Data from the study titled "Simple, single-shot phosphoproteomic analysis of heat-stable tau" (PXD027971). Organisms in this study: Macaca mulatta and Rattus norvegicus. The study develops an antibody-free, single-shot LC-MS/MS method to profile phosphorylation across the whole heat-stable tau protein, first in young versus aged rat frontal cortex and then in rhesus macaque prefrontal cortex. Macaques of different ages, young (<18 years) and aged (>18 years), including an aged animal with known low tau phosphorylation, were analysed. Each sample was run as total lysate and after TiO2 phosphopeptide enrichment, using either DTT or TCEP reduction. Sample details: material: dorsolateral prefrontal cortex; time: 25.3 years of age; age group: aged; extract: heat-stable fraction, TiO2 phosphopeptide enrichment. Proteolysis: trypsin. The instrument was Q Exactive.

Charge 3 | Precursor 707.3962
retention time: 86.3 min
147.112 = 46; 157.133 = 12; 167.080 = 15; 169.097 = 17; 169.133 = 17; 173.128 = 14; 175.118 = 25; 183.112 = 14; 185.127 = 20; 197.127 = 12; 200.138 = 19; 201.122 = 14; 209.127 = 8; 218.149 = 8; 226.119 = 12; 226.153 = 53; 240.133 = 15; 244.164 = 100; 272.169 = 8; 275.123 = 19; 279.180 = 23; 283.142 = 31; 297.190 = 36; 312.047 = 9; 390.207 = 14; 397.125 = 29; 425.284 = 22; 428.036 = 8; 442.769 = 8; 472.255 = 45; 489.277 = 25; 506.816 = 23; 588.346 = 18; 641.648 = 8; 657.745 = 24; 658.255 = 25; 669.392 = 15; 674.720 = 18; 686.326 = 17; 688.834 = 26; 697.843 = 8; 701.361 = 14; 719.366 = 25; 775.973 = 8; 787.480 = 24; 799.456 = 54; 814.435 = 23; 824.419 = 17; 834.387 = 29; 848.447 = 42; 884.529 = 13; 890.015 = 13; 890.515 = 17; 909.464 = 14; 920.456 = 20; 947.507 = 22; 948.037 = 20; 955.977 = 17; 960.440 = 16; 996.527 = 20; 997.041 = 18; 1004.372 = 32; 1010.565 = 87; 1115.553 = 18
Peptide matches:
1. KPAKPPVS(ph)PKPVLTQPMPK	99%
Theoretical neutral mass: 2119.1629 Da
Precursor mass error: +1.8 ppm
Intensity explained: 54%
Backbone bonds with an ion: 10 of 18
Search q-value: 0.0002
Protein: Caskin-1 (CASKIN1, F6QHA2)
Location: 1220-1238
Precursor neutral mass: 2119.167 Da
Residues the ladder does not order: P5-K10, P11-V12, T14-Q15, P16-M17
Marked peaks:
ion	m/z
y1+	147.112
int(PA)	169.097
int(PV-CO)	169.133
int(PV)	197.127
int(AK)	200.138
b2-NH3+	209.127
int(QP)	226.119
b2+	226.153
y2+	244.164
b3-H2O+	279.180
b3+	297.190
b4+	425.284
b9-H3PO4++	442.769
y4+	472.255
b10-H3PO4++	506.816
int(PPVS(ph)PK)	686.326
y6+	701.361
b15-H3PO4++	775.973
b8-H3PO4+	787.480
y15-H3PO4++	799.456
y7+	814.435
y15++	848.447
b9-H3PO4+	884.529
b17-H3PO4++	890.015
b17-H3PO4++ iso1	890.515
y18++	996.527
y9+	1010.565